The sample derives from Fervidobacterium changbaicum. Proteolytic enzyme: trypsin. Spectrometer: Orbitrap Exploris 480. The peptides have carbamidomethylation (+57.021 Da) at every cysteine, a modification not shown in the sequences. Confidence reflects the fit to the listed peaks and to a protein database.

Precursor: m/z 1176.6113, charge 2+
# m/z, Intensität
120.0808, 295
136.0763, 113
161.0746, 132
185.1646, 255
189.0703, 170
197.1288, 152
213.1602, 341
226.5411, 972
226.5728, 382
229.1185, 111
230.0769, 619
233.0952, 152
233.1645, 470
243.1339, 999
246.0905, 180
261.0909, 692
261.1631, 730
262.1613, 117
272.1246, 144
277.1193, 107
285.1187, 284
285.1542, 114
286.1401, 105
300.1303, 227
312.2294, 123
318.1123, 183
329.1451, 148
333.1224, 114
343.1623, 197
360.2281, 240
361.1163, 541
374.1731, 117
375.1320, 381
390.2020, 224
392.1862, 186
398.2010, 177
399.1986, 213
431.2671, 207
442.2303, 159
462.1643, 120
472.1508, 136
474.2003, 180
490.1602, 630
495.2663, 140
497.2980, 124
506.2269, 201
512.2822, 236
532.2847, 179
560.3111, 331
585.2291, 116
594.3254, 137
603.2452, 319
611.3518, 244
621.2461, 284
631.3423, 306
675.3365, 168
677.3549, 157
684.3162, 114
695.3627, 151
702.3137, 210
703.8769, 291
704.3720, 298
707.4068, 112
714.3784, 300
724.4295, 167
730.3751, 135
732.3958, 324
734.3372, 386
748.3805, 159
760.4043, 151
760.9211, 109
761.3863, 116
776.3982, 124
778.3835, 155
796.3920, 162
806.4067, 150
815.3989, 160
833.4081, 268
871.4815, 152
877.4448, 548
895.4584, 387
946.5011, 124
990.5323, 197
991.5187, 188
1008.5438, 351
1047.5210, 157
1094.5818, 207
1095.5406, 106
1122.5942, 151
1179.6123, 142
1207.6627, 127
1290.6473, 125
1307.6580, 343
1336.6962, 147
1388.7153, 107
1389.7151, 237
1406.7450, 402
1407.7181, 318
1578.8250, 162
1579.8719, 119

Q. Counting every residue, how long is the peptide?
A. 22 residues.

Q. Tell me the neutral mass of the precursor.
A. 2351.208 Da; that is (m/z − 1.00728) times 2.

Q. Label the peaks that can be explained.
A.
y3 392.1862
y5 506.2269
y6 621.2461
y7 734.3372
y8 833.4081
y9 946.5011
b2 261.1631
b3 360.2281
b4 431.2671
b5 560.3111
b6 631.3423
b7 732.3958
b8 895.4584
b9 1008.5438
b10 1122.5942
b11 1179.6123
b12 1307.6580
b13 1406.7450
y2-H2O 243.1339
y3-H2O 374.1731
y6-H2O 603.2452
y8-H2O 815.3989
b7-H2O 714.3784
b8-H2O 877.4448
b9-H2O 990.5323
b12-NH3 1290.6473
b13-H2O 1388.7153
b13-NH3 1389.7151
a2 233.1645
int(DGG) 230.0769
int(GGM) 246.0905
int(AEA) 272.1246
int(ING) 285.1542
int(IDG) 286.1401
int(NGQ) 300.1303
int(VIV) 312.2294
int(GME) 318.1123
int(IDGG) 343.1623
int(DGGM) 361.1163
int(GGME) 375.1320
int(NGQV) 399.1986
imm(F) 120.0808
imm(Y) 136.0763

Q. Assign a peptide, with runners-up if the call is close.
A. FLVAEATYINGQVIVIDGGMEL
Chance of being right: 99%

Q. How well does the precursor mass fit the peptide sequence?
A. The expected m/z is 1176.6114, making the error -0.1 ppm.

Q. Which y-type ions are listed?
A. y3, y5, y6, y7, y8 and y9.

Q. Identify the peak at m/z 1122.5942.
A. That's b10 at m/z 1122.5942, in other words the first 10 residues (FLVAEATYIN), charge 1+.

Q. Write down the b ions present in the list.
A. b2, b3, b4, b5, b6, b7, b8, b9, b10, b11, b12 and b13.